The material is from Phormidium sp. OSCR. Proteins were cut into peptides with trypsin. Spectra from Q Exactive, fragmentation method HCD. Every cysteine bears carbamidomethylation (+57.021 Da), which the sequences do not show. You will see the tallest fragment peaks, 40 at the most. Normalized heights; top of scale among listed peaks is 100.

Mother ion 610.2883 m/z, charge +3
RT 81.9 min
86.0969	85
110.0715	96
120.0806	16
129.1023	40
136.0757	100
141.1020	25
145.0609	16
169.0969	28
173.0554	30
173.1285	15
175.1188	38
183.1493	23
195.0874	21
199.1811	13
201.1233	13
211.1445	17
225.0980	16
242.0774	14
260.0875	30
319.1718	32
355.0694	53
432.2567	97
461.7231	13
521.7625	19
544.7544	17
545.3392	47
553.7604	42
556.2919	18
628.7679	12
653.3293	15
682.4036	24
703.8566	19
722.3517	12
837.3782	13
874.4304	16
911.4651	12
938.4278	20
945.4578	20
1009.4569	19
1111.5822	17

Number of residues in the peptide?
Residues: 17.

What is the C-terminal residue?
Residue: arginine (R).

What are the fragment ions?
m/z 136.0757: imm(Y)
m/z 432.2567: y4
m/z 110.0715: imm(H)
m/z 86.0969: imm(L/I)
m/z 545.3392: y5
m/z 175.1188: y1
m/z 319.1718: y3
m/z 173.0554: b2
m/z 260.0875: b3
m/z 682.4036: y6
m/z 195.0874: int(GH)
m/z 703.8566: y13^2
m/z 556.2919: y10^2
m/z 1111.5822: y10
m/z 145.0609: a2
m/z 225.0980: int(HS)
m/z 173.1285: int(SL-CO)
m/z 653.3293: y12^2
m/z 242.0774: b3-H2O
m/z 201.1233: int(SL)
m/z 911.4651: y8

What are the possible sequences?
DGSYTGHSLNDHILGSR (firm)

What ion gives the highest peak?
The signal at m/z 136.0757 corresponds to imm(Y), namely the immonium ion of tyrosine.

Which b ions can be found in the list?
b2 and b3.